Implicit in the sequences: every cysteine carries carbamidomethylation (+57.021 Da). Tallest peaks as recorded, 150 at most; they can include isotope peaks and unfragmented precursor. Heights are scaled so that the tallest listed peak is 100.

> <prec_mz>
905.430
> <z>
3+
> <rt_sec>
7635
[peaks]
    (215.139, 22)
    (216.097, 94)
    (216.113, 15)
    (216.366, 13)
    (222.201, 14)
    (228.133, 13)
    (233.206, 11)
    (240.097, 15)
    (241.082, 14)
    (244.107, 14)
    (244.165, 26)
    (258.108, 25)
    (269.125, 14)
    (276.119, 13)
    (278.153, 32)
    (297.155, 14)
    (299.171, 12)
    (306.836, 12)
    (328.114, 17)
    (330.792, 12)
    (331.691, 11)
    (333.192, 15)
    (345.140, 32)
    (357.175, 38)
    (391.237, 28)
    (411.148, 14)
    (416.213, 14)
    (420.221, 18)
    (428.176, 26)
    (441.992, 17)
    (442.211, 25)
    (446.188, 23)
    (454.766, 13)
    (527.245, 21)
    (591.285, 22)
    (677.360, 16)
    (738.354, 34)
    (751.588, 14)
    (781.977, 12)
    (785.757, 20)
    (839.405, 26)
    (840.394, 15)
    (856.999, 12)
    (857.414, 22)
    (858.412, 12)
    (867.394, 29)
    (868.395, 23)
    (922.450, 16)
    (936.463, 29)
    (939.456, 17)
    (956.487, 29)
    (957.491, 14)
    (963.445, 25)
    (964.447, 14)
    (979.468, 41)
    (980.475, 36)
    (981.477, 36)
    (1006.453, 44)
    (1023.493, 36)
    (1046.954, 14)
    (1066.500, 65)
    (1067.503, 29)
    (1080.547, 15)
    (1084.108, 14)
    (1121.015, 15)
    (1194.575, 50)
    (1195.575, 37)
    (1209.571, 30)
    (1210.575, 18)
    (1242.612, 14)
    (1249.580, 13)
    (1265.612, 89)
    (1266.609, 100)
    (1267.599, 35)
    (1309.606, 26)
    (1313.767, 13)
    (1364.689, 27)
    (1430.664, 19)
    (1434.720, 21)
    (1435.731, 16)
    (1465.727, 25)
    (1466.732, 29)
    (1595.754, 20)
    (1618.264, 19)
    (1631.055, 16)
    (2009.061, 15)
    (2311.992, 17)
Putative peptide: LTNSPCALVASQYGWSGNMER[Deamidated]IMK (0.90)
Explained intensity: 26%
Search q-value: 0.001
Order not fixed by the main ion series: L1-T2, N3-S4, P5-L8, A10-Q12, G14-W15, N18-M19, E20-R21, M23-K24
Fragment annotation: b2 (215.139), y2 (278.153), y3 (391.237), b4 (416.213), internal-PCAL (442.211), y5 (677.360), b8-H2O (839.405), b8-NH3 (840.394), b8 (857.414), b8 isotope (858.412), y7 (922.450), b9-NH3 (939.456), b9 (956.487), b9 isotope (957.491), y8 (979.468), y8 isotope (980.475), y8 2nd isotope (981.477), y9 (1066.500), y9 isotope (1067.503), b12 (1242.612), y11 (1309.606)

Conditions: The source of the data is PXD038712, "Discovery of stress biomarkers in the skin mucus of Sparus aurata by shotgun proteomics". The sample under study is from Sparus aurata. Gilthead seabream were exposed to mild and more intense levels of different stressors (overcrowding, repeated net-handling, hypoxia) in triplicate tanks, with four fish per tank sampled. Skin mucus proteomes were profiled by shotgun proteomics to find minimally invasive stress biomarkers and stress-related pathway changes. Sample conditions: material: skin mucus; treatment: hypoxia. The proteins were cleaved with trypsin. Instrument = Q Exactive.